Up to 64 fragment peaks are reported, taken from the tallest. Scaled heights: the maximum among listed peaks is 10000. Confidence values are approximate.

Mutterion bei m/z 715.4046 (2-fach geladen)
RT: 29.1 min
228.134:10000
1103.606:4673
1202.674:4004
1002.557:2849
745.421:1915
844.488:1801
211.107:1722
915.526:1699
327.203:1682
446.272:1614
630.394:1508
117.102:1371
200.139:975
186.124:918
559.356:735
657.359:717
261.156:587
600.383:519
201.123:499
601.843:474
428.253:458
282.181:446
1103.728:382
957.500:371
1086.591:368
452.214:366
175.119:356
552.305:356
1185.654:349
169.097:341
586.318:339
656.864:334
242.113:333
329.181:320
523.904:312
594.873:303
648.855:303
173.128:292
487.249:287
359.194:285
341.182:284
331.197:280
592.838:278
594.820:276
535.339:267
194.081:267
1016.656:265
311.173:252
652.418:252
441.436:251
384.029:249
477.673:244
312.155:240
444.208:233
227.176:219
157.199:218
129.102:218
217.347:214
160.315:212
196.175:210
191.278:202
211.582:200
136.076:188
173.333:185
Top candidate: VQVTSAVDALK[Carbamidomethyl]NK, probability 0.90
Molecular formula: C61H108N18O21
Monoisotopic mass: 1428.7936 Da
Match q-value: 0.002
Neutral mass: 1428.795 Da
Interpreted peaks: y2 at 261.156, y3 at 446.272, y4 at 559.356, y5 at 630.394, y6 at 745.421, y7 at 844.488, y8 at 915.526, y9 at 1002.557, y10 at 1103.606, y10++ at 552.305, y11 at 1202.674, y11++ at 601.843, b2 at 228.134, b3 at 327.203, b4 at 428.253, b6 at 586.318, y1-H2O at 129.102, y11-NH3 at 1185.654, y11-H2O++ at 592.838, y12-H2O++ at 656.864, y12-NH3++ at 657.359, b2-NH3 at 211.107, a2 at 200.139, internal-VT-CO at 173.128, internal-VT at 201.123, internal-QVT-H2O at 311.173, internal-QVT at 329.181, internal-VTSA at 359.194

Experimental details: Sample source (organism): Prevotella intermedia ATCC 25611 = DSM 20706. Anaerobic culture 24 h; membrane, vesicle and culture fluid fractions; partial TFMS deglycosylation; SDS-PAGE into 12 gel segments, in-gel trypsin digestion; nanoLC-MS/MS on Orbitrap Fusion Lumos with FAIMS (-25/-45 V), HCD and targeted CID. Sample conditions: strain: ATCC 25611; medium: brain-heart infusion and tryptic soy broth with hemin, vitamin K and cysteine; time: 24 h growth. Digestion of the proteins employed trypsin. What were the spectra measured on? Orbitrap Fusion Lumos.